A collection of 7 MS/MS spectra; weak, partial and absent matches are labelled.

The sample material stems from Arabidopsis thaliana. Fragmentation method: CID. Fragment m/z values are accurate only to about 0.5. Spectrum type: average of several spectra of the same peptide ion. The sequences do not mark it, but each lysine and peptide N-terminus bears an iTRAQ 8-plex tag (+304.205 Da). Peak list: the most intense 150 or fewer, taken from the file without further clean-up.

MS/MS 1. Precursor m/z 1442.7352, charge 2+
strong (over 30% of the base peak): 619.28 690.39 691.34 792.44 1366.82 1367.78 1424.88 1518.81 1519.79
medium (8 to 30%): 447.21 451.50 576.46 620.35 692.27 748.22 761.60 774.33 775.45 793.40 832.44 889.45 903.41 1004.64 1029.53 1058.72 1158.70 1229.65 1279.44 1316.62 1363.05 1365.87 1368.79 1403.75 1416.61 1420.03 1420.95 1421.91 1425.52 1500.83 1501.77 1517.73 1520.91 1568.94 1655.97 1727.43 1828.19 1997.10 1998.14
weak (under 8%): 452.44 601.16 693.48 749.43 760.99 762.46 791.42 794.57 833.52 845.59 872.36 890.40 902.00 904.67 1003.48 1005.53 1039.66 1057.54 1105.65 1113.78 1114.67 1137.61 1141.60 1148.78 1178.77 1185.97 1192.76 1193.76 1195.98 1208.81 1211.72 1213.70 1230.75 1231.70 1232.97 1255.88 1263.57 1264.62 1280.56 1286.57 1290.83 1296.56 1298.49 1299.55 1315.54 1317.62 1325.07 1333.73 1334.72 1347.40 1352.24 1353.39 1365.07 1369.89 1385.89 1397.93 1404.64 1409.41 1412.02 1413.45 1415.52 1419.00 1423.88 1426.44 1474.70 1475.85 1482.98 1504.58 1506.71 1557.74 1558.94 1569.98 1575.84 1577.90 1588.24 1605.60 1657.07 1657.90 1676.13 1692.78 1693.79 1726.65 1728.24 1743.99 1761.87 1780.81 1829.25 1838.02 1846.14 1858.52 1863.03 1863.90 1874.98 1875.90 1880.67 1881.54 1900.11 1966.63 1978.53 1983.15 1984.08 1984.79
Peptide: AAEDTPPATASSDSSSTTAAAAPAK
Certainty: near certain
Monoisotopic mass: 2883.4559 Da
Protein's organism: Arabidopsis thaliana
Ions assigned: 451.50 (y1) | 619.28 (y3) | 690.39 (y4) | 761.60 (y5) | 832.44 (y6) | 903.41 (y7) | 1004.64 (y8) | 1105.65 (y9) | 1192.76 (y10) | 1366.82 (y12) | 1568.94 (y14) | 1655.97 (y15) | 1828.19 (y17) | 447.21 (b2) | 576.46 (b3) | 691.34 (b4) | 792.44 (b5) | 889.45 (b6) | 1057.54 (b8) | 1158.70 (b9) | 1229.65 (b10) | 1316.62 (b11) | 1403.75 (b12) | 1518.81 (b13) | 1692.78 (b15) | 774.33 (b5-H2O) | 1039.66 (b8-H2O) | 1211.72 (b10-H2O) | 1500.83 (b13-H2O) | 1761.87 (b16-H2O) | 1863.03 (b17-H2O) | 1029.53 (a8) | 452.44 (y1 13C) | 620.35 (y3 13C) | 692.27 (b4 13C) | 762.46 (y5 13C) | 775.45 (b5-H2O 13C) | 793.40 (b5 13C) | 833.52 (y6 13C) | 890.40 (b6 13C) | 1005.53 (y8 13C) | 1193.76 (y10 13C) | 1230.75 (b10 13C) | 1317.62 (b11 13C) | 1367.78 (y12 13C) | 1404.64 (b12 13C) | 1501.77 (b13-H2O 13C) | 1519.79 (b13 13C) | 1569.98 (y14 13C) | 1657.07 (y15 13C) | 1829.25 (y17 13C)

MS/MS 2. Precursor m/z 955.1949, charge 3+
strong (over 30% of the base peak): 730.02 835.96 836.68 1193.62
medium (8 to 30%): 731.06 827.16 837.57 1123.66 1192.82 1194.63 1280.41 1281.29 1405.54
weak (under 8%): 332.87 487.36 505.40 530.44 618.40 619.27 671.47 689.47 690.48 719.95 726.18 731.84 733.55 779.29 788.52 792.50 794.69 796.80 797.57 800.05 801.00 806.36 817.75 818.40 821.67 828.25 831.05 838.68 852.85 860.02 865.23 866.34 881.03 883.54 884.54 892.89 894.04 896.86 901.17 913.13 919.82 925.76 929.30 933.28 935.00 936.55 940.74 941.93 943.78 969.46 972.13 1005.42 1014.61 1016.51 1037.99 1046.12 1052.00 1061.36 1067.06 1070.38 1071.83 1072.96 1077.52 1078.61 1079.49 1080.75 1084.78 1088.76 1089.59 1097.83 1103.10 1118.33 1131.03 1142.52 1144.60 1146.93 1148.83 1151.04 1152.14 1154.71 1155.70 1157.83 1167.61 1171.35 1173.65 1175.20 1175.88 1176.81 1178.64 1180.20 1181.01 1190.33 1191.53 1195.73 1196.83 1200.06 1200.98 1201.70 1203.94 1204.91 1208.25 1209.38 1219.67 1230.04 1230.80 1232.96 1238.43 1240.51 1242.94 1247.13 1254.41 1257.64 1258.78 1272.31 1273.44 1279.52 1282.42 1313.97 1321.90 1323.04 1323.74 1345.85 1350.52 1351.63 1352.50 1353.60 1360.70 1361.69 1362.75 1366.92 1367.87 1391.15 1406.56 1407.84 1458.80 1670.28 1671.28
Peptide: TVIAFIEDPDGYKFELLER
Certainty: near certain
Monoisotopic mass: 2862.5629 Da
Protein's organism: Arabidopsis thaliana
Ions assigned: 806.36 (y6) | 1458.80 (y9) | 730.02 (y9++) | 835.96 (y11++) | 1123.66 (y16++) | 505.40 (b2) | 618.40 (b3) | 689.47 (b4) | 1078.61 (b7) | 1193.62 (b8) | 1405.54 (b10) | 1280.41 (b17++) | 827.16 (y11-H2O++) | 690.48 (b4 13C) | 1079.49 (b7 13C) | 1194.63 (b8 13C) | 1406.56 (b10 13C)

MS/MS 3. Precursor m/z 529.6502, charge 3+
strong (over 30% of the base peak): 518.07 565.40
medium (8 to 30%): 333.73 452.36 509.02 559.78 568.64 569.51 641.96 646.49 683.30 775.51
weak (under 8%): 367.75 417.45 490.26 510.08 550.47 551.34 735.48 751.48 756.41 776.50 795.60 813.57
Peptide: LIDQFTNK
Certainty: near certain
Monoisotopic mass: 1585.9289 Da
Protein's organism: Arabidopsis thaliana
Ions assigned: 565.40 (y2) | 333.73 (y3++) | 813.57 (y4) | 646.49 (b3) | 568.64 (b7++) | 795.60 (y4-H2O) | 452.36 (b5-H2O++) | 559.78 (b7-H2O++)

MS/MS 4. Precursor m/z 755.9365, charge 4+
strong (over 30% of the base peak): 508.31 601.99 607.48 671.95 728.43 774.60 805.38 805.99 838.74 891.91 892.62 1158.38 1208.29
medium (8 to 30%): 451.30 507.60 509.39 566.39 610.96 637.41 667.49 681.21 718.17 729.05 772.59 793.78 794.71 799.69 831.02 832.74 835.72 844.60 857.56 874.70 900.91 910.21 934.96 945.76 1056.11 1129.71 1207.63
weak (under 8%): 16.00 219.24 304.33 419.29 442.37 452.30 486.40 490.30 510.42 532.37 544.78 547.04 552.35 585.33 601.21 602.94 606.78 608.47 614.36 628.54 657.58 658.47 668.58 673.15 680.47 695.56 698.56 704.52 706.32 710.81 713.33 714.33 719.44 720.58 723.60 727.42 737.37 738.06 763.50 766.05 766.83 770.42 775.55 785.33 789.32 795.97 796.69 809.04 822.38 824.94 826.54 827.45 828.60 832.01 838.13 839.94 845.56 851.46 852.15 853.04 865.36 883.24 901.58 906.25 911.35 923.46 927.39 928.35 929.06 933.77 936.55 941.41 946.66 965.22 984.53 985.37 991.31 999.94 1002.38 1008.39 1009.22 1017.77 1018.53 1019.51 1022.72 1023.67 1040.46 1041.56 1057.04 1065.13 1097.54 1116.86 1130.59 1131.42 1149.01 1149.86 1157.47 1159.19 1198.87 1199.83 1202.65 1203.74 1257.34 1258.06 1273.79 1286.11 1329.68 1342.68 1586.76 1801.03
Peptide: NIWANDLAASLITLQSLEGVVGK
Certainty: near certain
Monoisotopic mass: 3019.7167 Da
Protein's organism: Arabidopsis thaliana
Ions assigned: 451.30 (y1) | 508.31 (y2) | 607.48 (y3) | 304.33 (y3++) | 706.32 (y4) | 763.50 (y5) | 892.62 (y6) | 610.96 (y9++) | 667.49 (y10++) | 718.17 (y11++) | 774.60 (y12++) | 831.02 (y13++) | 874.70 (y14++) | 910.21 (y15++) | 945.76 (y16++) | 1002.38 (y17++) | 1116.86 (y19++) | 532.37 (b2) | 789.32 (b4) | 1018.53 (b6) | 566.39 (b7++) | 601.99 (b8++) | 637.41 (b9++) | 737.37 (b11++) | 1586.76 (b12) | 793.78 (b12++) | 844.60 (b13++) | 900.91 (b14++) | 965.22 (b15++) | 1065.13 (b17++) | 1129.71 (b18++) | 1158.38 (b19++) | 1207.63 (b20++) | 1257.34 (b21++) | 728.43 (b11-H2O++) | 835.72 (b13-H2O++) | 891.91 (b14-H2O++) | 1056.11 (b17-H2O++) | 452.30 (y1 13C) | 509.39 (y2 13C) | 608.47 (y3 13C) | 1019.51 (b6 13C)

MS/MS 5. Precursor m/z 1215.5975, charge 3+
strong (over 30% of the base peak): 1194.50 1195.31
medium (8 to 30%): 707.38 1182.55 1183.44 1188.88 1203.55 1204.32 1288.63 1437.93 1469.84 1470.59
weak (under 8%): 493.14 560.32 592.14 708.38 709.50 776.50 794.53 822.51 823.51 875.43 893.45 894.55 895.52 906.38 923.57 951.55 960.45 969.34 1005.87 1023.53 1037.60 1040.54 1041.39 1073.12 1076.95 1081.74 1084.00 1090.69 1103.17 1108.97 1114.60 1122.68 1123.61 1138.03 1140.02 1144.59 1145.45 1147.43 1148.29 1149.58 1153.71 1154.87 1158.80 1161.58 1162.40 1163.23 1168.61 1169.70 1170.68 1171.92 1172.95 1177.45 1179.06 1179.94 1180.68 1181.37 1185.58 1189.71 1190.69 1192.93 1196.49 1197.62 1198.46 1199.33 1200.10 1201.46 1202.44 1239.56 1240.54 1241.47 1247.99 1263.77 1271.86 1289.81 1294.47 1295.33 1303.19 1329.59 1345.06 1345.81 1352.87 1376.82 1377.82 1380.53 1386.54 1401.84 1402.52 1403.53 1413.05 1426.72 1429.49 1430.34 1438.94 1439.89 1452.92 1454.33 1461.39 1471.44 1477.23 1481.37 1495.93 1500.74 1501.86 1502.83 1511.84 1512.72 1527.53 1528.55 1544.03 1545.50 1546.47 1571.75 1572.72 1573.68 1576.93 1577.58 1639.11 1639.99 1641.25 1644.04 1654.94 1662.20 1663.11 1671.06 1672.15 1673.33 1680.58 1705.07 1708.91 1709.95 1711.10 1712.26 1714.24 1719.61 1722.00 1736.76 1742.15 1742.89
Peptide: GMVDSVFQAPM(ox)GTGTHHAVLSSYEYVSQGLR
Certainty: near certain
Monoisotopic mass: 3643.7706 Da
Protein's organism: Arabidopsis thaliana
Ions assigned: 560.32 (y5) | 822.51 (y7) | 1288.63 (y11) | 1401.84 (y12) | 1500.74 (y13) | 1571.75 (y14) | 1708.91 (y15) | 1081.74 (y20++) | 1203.55 (y22++) | 1303.19 (y24++) | 1376.82 (y25++) | 1469.84 (y27++) | 707.38 (b4) | 893.45 (b6) | 1040.54 (b7) | 1168.61 (b8) | 1037.60 (b17++) | 1122.68 (b19++) | 1179.06 (b20++) | 1183.44 (y10-H2O) | 1194.50 (y22-H2O++) | 1195.31 (y22-NH3++) | 875.43 (b6-H2O) | 708.38 (b4 13C) | 823.51 (y7 13C) | 894.55 (b6 13C) | 1041.39 (b7 13C) | 1169.70 (b8 13C) | 1289.81 (y11 13C) | 1501.86 (y13 13C) | 1572.72 (y14 13C) | 1709.95 (y15 13C)

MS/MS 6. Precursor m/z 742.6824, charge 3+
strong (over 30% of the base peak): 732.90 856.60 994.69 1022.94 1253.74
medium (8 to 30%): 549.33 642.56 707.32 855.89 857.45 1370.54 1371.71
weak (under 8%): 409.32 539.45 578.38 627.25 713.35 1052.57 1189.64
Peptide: EPEPVPVGNPMDNSGYGY
Certainty: toss-up
Ions assigned: 1370.54 (y13) | 856.60 (b5) | 1052.57 (b7) | 994.69 (b16++) | 1022.94 (b17++) | 857.45 (b5 13C) | 1371.71 (y13 13C)

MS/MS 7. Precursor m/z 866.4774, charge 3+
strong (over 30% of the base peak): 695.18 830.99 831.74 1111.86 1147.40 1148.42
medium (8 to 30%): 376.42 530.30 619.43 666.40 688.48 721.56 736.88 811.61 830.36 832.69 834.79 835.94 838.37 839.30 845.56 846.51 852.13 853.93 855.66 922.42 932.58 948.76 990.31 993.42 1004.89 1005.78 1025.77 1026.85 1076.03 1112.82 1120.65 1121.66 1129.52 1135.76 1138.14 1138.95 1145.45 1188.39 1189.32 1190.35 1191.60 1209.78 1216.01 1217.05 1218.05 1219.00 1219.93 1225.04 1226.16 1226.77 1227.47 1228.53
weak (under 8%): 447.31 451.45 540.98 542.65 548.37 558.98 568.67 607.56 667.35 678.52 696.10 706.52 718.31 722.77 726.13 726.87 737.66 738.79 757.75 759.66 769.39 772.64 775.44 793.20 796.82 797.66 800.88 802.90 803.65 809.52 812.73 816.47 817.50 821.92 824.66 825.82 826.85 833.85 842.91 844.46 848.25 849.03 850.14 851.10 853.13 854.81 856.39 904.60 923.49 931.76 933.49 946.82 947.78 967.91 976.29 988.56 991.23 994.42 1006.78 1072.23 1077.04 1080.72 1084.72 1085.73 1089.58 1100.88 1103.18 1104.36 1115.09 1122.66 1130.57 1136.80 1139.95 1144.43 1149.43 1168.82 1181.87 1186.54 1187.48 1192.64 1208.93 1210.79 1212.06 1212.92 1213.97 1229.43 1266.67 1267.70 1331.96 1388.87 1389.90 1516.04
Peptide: AATASSEASEGPVMGLINKR
Certainty: near certain
Monoisotopic mass: 2596.4104 Da
Ions assigned: 607.56 (y2) | 721.56 (y3) | 834.79 (y4) | 947.78 (y5) | 1004.89 (y6) | 1135.76 (y7) | 1331.96 (y9) | 695.18 (y10++) | 990.31 (y16++) | 1025.77 (y17++) | 1111.86 (y19++) | 376.42 (b1) | 619.43 (b4) | 706.52 (b5) | 1080.72 (b9) | 1209.78 (b10) | 1266.67 (b11) | 688.48 (b5-H2O) | 1005.78 (y6 13C) | 1136.80 (y7 13C) | 1210.79 (b10 13C) | 1267.70 (b11 13C)